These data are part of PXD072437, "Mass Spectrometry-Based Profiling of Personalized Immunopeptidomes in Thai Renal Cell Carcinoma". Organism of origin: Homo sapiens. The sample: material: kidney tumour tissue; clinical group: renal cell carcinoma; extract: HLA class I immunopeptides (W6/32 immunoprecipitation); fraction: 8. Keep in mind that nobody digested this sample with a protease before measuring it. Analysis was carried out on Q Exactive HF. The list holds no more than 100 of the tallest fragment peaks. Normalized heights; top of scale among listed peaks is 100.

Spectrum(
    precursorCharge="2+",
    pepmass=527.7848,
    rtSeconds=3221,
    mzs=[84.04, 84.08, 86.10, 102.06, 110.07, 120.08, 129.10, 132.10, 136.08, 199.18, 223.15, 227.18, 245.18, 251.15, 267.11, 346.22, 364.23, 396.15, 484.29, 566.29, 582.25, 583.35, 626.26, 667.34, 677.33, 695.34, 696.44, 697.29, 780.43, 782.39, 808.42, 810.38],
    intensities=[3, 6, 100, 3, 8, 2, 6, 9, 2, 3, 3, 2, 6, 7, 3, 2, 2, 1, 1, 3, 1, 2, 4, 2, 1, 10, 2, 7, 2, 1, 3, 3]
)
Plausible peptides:
1. HEEMVALLL - 99%
Formula: C47H79N11O14S
Calculated monoisotopic mass: 1053.5529 Da
Precursor mass error: +2.1 ppm
Cleavages seen: 6 of 8
Precursor neutral mass: 1053.555 Da
Peaks accounted for: 84.04 = imm(E-H2O), 86.10 = imm(L/I), 102.06 = imm(E), 110.07 = imm(H), 132.10 = y1, 227.18 = y2-H2O, 245.18 = y2, 267.11 = b2, 396.15 = b3, 626.26 = b5, 697.29 = b6, 810.38 = b7